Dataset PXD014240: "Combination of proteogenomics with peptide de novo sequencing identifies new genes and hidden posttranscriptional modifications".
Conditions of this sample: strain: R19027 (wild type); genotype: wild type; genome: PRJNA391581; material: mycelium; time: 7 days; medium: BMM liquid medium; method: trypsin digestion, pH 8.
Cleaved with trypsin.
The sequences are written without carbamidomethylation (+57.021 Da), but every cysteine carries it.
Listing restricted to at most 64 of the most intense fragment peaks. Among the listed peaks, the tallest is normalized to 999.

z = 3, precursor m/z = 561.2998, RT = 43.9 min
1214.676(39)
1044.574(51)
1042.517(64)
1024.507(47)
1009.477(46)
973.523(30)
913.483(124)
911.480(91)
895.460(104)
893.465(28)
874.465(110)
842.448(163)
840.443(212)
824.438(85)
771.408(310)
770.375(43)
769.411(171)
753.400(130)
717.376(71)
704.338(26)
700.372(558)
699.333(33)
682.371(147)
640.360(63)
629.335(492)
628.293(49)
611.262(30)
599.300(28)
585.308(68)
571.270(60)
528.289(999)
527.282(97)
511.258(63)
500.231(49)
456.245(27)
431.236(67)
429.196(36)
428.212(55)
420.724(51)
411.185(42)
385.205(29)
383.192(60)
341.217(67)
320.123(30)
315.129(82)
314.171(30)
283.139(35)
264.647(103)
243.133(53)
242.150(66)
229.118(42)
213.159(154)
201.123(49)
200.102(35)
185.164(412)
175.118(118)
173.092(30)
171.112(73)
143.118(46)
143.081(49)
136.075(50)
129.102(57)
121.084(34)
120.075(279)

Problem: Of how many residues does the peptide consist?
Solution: The peptide has 17 residues.

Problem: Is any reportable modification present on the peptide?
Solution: No, none.

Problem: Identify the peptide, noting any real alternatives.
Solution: VIQADIEAAAATPNAAR (confidence 0.99)

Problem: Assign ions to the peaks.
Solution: y5 = 528.289 | y7 = 700.372 | y6 = 629.335 | a2 = 185.164 | y8 = 771.408 | b8 = 840.443 | b7 = 769.411 | y9 = 842.448 | b2 = 213.159 | y8-H2O = 753.400 | y10 = 913.483 | y1 = 175.118 | y5^2 = 264.647 | b5 = 527.282 | b9 = 911.480 | y9-H2O = 824.438 | internal QAD = 315.129 | y4 = 431.236 | b3 = 341.217 | internal IQ = 242.150 | y11 = 1042.517 | y5-NH3 = 511.258 | b6 = 640.360 | internal IQAD = 428.212 | internal IE = 243.133 | internal DI-CO = 201.123 | internal AA = 143.081 | y11-H2O = 1024.507 | internal DI = 229.118 | internal ADIE = 429.196 | internal PNA = 283.139 | internal QA = 200.102 | internal IEA = 314.171 | internal AT = 173.092 | internal IEAA = 385.205 | b9-H2O = 893.465

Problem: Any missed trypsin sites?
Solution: No, none.

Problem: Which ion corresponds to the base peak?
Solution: Identity of m/z 528.289: y5 - the last 5 residues (PNAAR), charge 1+.

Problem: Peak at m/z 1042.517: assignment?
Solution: The signal at m/z 1042.517 corresponds to y11, namely the last 11 residues (EAAAATPNAAR), charge 1+.

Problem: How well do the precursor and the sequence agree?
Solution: Referenced to the computed m/z of 561.3004, the error is -1.1 ppm.